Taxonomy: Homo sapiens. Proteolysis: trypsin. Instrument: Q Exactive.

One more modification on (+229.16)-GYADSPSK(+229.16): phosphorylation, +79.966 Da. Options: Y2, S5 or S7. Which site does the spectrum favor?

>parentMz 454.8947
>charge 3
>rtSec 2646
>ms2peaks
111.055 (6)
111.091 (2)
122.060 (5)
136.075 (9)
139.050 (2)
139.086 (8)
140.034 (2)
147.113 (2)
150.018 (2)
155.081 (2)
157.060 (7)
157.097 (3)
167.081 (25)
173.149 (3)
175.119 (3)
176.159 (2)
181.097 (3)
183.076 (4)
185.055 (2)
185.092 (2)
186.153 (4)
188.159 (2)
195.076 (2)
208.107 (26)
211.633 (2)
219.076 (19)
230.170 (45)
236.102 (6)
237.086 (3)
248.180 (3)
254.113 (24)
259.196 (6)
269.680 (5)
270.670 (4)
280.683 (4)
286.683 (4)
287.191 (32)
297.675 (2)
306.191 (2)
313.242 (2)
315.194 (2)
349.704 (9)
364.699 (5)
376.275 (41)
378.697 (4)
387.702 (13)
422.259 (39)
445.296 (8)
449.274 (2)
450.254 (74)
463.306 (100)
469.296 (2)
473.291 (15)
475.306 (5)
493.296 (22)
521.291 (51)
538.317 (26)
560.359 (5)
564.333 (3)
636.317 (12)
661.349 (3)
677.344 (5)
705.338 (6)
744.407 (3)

There is a fit between y3++ at 280.683, y2 at 463.306 and y3 at 560.359 and S5, and none between y3++ at 280.683, y2 at 463.306 and y3 at 560.359 and S7. Agreement with b2 at 450.254, b3 at 521.291 and b4 at 636.317 is found for S5 but not for Y2. The modification lies on S5, hence (+229.16)-GYADS(+79.97)PSK(+229.16).

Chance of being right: 0.99
Ion assignments: 136.075 -> Y immonium | 157.097 -> int PS-CO | 167.081 -> int PS-H2O | 185.092 -> int PS | 230.170 -> whole tag | 259.196 -> a1 | 280.683 -> y3++ | 287.191 -> b1 | 315.194 -> y4-H3PO4++ | 376.275 -> y1 | 422.259 -> a2 | 445.296 -> y2-H2O | 450.254 -> b2 | 463.306 -> y2 | 493.296 -> a3 | 521.291 -> b3 | 560.359 -> y3 | 636.317 -> b4 | 705.338 -> b5-H3PO4 | 744.407 -> y5-H3PO4